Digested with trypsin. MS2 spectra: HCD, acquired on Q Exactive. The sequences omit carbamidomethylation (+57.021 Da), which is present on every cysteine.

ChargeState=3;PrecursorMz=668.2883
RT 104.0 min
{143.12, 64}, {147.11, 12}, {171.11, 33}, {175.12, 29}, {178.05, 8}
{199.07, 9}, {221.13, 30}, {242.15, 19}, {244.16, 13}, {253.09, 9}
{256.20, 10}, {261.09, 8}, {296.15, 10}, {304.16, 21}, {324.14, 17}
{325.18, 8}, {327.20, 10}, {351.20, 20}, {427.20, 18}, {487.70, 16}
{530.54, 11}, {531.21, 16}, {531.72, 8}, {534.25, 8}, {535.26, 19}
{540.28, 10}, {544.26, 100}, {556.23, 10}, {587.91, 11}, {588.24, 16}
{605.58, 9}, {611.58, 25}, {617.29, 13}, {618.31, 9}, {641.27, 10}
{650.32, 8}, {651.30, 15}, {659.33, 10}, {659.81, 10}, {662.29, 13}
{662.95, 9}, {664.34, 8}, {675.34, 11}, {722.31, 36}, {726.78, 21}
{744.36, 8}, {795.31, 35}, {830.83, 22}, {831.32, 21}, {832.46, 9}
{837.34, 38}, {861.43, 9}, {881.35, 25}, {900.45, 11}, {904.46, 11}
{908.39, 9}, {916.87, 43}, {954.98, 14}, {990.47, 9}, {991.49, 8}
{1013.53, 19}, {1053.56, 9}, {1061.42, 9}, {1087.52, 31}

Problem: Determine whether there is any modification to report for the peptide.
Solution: None to report.

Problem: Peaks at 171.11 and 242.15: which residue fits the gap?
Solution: The gap equals 71.04 and corresponds to alanine (A), which has a residue mass of 71.04.

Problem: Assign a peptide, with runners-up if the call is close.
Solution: GIATAHDFESHDGMTEER
Confidence: 99%
Alternatives: nothing close

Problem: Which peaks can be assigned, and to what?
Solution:
143.12 a2
171.11 b2
175.12 y1
242.15 b3
253.09 internal-HD
304.16 y2
324.14 y5-H2O 2+
325.18 b4-H2O
487.70 y8 2+
531.21 y9 2+
534.25 y4
587.91 y15 3+
588.24 y15 3+ isotope
611.58 y16 3+
641.27 b12 2+
662.29 p-H2O 3+
722.31 y6
726.78 y12 2+
795.31 y13 2+
830.83 y14 2+
837.34 y7
881.35 y15 2+
916.87 y16 2+
1061.42 y9